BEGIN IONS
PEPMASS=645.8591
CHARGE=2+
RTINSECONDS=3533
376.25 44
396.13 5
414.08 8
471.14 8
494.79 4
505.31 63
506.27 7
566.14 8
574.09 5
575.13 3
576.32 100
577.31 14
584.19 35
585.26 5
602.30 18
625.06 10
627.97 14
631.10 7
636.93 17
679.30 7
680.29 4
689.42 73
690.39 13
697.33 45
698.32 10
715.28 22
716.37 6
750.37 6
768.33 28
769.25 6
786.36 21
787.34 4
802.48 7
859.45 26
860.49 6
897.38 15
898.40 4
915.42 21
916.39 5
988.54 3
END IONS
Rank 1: SGGTEGLLAEK[TMT6plex] (prob. 99%)
PTMs: a TMT 6/10/11-plex tag on K11 | Elemental formula: C52[13C]4H96N13[15N]O20 | Error: +0.5 ppm | Matched intensity: 89% | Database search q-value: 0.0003 | Protein match: Signal recognition particle subunit SRP68 (SRP68, Q9UHB9) | Taxon: Homo sapiens | Neutral mass: 1289.704 Da
What each peak is: 376.25: y1 | 414.08: b5-H2O | 471.14: b6-H2O | 494.79: y7++ | 505.31: y2 | 506.27: y2 isotope | 576.32: y3 | 577.31: y3 isotope | 584.19: b7-H2O | 602.30: b7 | 636.93: prec-H2O++ | 689.42: y4 | 690.39: y4 isotope | 697.33: b8-H2O | 698.32: b8-H2O isotope | 715.28: b8 | 716.37: b8 isotope | 768.33: b9-H2O | 769.25: b9-H2O isotope | 786.36: b9 | 787.34: b9 isotope | 802.48: y5 | 859.45: y6 | 860.49: y6 isotope | 897.38: b10-H2O | 915.42: b10 | 916.39: b10 isotope | 988.54: y7

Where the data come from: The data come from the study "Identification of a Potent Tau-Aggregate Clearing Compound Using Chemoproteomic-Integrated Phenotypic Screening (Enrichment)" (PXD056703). The material is from Homo sapiens. Proteins were subjected to digestion with trypsin. Setup: Orbitrap Fusion Lumos, CID. Expect fragment mass errors of up to 0.5 m/z.